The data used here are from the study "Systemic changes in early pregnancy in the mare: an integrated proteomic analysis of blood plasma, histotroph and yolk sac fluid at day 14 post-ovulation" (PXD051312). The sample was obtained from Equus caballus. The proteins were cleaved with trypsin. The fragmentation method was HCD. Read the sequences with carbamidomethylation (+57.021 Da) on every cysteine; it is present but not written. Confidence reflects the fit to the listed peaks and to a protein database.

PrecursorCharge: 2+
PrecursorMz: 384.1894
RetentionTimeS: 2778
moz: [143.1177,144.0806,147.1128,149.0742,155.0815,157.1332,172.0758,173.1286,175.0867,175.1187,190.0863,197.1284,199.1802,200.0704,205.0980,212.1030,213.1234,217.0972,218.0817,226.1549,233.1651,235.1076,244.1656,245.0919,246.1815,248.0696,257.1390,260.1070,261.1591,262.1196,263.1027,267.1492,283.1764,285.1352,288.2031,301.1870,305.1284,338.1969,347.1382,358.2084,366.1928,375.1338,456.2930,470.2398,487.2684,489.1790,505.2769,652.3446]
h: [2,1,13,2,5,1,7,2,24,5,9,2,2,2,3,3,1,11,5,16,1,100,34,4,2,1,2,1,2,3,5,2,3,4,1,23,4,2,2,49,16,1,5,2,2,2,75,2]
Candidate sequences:
- DFFGGPK, 99%
Calculated mass: 766.3650 Da
Share of listed intensity explained: 72%
Backbone bonds with an ion: 6 of 6
Organism: Equus caballus
Measured neutral mass: 766.364 Da
Fragment assignments:
147.1128 → y(1)
244.1656 → y(2)
301.1870 → y(3)
358.2084 → y(4)
505.2769 → y(5)
652.3446 → y(6)
263.1027 → b(2)
226.1549 → y(2)-H2O
283.1764 → y(3)-H2O
245.0919 → b(2)-H2O
235.1076 → a(2)
155.0815 → int GP
205.0980 → int FG
212.1030 → int GGP
262.1196 → int FGG